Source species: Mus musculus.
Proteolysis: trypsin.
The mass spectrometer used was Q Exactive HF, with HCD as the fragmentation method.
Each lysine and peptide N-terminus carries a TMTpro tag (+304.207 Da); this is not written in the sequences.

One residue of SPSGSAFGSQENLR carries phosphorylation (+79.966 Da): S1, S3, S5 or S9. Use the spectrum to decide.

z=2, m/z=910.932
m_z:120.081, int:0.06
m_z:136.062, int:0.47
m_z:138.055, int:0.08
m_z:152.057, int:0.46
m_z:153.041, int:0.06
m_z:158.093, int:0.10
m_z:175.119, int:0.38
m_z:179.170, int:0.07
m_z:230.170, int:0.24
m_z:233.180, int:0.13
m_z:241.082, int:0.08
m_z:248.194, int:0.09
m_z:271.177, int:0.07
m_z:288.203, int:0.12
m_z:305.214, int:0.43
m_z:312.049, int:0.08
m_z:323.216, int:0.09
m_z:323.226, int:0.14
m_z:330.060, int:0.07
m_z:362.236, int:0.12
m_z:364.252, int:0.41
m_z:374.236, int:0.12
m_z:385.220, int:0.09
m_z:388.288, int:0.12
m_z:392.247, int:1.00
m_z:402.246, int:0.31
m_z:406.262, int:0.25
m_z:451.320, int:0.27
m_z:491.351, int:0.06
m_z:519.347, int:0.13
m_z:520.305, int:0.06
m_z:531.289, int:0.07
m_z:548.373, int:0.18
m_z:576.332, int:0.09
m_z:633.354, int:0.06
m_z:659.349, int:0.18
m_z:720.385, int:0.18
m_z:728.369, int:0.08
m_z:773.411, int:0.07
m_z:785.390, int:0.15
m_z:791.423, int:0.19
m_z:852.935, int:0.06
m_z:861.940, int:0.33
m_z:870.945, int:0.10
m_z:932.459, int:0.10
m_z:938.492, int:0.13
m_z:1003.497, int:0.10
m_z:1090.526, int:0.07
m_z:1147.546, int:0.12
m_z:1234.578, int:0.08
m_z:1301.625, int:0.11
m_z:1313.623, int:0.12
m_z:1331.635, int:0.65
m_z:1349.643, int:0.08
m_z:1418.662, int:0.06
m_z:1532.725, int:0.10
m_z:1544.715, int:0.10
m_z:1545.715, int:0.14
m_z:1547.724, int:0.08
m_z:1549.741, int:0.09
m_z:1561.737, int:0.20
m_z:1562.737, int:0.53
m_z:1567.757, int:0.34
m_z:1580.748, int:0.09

With the modification on S9 there is a fit to b5 at 720.385, b6 at 791.423 and b7 at 938.492; with it on S5 there is not. The observation of b5 at 720.385, b6 at 791.423 and b7 at 938.492 is consistent with S9 and inconsistent with S3. Evidence: b1 at 392.247, b5 at 720.385 and b6 at 791.423. Fits S9. Does not fit S1. The location is S9: SPSGSAFGS[Phospho]QENLR.

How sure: firm
Assigned peaks:
y1	175.12
y2	288.20
y3	402.25
y4	531.29
y5	659.35
b1	392.25
b3	576.33
b4	633.35
b5	720.39
b6	791.42
b7	938.49
y1-NH3	158.09
y2-NH3	271.18
y3-NH3	385.22
y6-H3PO4	728.37
y7-H3PO4	785.39
y8-H3PO4	932.46
y9-H3PO4	1003.50
y10-H3PO4	1090.53
y11-H3PO4	1147.55
y12-H3PO4	1234.58
y13-H3PO4	1331.64
b6-H2O	773.41
a1	364.25
prec-H3PO4++	861.94
immonium F	120.08
tag ion	305.21